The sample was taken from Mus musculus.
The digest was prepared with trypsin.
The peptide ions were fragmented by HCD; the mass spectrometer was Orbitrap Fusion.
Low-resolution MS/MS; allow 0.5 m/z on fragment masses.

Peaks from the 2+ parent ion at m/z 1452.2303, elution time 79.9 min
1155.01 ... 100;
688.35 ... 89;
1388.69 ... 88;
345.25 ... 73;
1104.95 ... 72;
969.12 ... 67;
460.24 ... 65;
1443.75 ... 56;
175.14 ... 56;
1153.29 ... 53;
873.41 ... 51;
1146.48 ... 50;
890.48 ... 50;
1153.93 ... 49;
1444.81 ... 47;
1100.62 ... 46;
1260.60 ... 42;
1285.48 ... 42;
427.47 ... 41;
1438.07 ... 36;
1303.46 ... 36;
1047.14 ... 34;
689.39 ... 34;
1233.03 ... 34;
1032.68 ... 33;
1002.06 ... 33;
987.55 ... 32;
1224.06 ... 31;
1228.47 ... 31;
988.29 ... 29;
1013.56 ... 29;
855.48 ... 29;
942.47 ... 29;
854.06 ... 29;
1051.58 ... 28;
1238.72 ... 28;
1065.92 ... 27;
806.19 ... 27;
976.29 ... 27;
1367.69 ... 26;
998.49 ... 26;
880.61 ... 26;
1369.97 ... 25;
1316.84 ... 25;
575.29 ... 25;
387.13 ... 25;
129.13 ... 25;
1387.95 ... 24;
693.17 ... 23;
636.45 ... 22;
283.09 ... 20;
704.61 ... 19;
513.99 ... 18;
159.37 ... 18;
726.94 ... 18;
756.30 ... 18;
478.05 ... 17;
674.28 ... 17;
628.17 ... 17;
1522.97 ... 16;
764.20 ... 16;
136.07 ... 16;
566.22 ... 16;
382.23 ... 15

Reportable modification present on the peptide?
Negative.

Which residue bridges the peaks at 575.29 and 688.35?
The gap comes to 113.06. The residue that fits is leucine or isoleucine (L/I), residue mass 113.08.

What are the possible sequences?
KGISLNMEQWSQLKEQISDIDDAVR [99%]

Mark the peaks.
175.14 (y1+); 345.25 (y3+); 460.24 (y4+); 575.29 (y5+); 688.35 (y6+); 890.48 (y8+); 1260.60 (y11+); 1388.69 (y12+); 1303.46 (y22++); 873.41 (b8+); 855.48 (b8-H2O+); 689.39 (y6+ isotope)

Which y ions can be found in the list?
y1, y3, y4, y5, y6, y8, y11, y12 and y22.